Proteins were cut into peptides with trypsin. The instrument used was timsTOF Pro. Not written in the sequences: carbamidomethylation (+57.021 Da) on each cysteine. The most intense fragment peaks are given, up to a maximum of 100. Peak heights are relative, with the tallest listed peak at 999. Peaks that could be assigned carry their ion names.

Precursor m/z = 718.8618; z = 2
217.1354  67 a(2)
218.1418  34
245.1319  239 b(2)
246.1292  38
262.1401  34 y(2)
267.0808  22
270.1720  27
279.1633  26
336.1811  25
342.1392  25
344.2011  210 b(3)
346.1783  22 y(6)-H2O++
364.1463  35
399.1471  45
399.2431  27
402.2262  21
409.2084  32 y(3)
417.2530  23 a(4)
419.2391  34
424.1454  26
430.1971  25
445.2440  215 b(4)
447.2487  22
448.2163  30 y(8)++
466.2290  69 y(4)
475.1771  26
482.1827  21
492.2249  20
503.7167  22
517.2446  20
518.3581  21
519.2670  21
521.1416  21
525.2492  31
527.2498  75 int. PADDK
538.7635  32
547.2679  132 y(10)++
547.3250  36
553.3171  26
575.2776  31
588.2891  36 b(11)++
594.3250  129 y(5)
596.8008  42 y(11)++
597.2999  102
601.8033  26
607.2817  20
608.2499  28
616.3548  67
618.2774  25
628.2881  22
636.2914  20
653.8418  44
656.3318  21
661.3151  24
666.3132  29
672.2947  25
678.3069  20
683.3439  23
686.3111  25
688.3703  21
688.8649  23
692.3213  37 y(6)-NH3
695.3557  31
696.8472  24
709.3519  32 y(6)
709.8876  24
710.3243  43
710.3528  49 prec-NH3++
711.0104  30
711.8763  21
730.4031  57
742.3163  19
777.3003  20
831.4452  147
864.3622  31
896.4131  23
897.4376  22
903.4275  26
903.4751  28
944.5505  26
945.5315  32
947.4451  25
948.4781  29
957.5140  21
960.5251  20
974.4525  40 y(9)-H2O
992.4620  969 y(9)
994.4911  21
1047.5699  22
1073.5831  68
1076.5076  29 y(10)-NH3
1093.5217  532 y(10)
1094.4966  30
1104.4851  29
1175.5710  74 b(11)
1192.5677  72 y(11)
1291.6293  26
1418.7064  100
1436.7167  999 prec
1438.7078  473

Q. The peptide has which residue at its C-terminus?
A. Residue: lysine (K).

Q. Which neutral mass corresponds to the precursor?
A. A neutral mass of 1435.709 Da follows from (m/z − 1.00728) × 2.

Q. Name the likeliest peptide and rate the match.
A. MLVTPADDKGFDK
ID confidence: 99%
Other possibilities: none found

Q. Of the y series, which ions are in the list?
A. y2, y3, y4, y5, y6, y8, y9, y10 and y11.